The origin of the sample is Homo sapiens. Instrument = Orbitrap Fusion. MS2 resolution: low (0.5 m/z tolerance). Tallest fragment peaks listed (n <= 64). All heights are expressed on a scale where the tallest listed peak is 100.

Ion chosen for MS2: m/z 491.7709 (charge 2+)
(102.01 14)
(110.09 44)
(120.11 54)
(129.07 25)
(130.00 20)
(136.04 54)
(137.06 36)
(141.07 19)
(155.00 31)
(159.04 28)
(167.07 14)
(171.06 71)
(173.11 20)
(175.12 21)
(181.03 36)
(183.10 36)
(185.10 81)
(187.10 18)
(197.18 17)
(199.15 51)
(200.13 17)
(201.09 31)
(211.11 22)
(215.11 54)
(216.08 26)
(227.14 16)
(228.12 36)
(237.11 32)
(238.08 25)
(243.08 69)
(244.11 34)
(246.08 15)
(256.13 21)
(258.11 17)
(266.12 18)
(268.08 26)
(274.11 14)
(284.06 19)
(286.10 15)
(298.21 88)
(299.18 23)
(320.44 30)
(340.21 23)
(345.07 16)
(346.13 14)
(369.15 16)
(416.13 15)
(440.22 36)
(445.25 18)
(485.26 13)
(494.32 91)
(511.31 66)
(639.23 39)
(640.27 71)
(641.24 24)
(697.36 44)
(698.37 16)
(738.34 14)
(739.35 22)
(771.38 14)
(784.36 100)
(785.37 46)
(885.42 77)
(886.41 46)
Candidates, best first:
- PTSWAAIAR[+10.0083] | 99%
PTMs: a heavy SILAC label on R9; Elemental formula: C38[13C]6H69N9[15N]4O12; Monoisotopic mass: 981.5271 Da; Error: +0.1 ppm; Explained intensity: 37%; Source protein: YTH domain-containing family protein 3 (YTHDF3, Q7Z739); Organism: Homo sapiens; Order not shown by the fragments: none
Fragment assignments:
  159.04 imm W
  167.07 y(1)-H2O+
  171.06 a(2)+
  181.03 b(2)-H2O+
  185.10 y(1)+
  199.15 b(2)+
  256.13 y(2)+
  258.11 a(3)+
  268.08 b(3)-H2O+
  286.10 b(3)+
  369.15 y(3)+
  440.22 y(4)+
  511.31 y(5)+
  697.36 y(6)+
  698.37 y(6)+ iso1
  784.36 y(7)+
  785.37 y(7)+ iso1
  885.42 y(8)+
  886.41 y(8)+ iso1